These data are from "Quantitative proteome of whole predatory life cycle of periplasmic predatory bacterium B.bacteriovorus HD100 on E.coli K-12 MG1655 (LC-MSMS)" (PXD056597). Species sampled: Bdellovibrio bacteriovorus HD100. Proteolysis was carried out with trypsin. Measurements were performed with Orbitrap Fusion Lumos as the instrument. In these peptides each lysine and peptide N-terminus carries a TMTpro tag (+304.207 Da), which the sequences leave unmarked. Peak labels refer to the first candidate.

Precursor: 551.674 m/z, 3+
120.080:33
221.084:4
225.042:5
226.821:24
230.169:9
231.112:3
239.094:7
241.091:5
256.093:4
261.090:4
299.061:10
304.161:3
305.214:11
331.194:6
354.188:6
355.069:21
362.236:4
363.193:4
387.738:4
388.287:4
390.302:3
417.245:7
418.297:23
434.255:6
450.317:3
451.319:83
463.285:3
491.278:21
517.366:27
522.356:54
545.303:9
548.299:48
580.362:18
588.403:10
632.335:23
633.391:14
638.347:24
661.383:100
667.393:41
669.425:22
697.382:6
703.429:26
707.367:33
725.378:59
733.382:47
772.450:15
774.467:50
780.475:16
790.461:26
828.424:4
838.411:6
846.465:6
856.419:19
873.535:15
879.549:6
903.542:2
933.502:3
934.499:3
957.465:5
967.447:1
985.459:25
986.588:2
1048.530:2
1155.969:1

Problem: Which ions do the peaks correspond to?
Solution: y1+ +K = 451.319; y2+ +E = 580.362; y3+ +S = 667.393; y4+ +L = 780.475; y5+ +V = 879.549; b1+ +E = 434.255; b2+ +N = 548.299; b3+ +L = 661.383; b4+ +I = 774.467; b5+ +V = 873.535; a3+ = 633.391; tag ion = 305.214

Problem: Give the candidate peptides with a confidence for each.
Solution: ENLIVLSEK 99%

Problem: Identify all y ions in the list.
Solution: y1, y2, y3, y4 and y5.

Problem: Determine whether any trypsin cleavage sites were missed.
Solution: It has none.

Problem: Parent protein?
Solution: Mannose-6-phosphate isomerase (manA, Q6MJ64), residues 257 to 265.

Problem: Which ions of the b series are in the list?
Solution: b1, b2, b3, b4 and b5.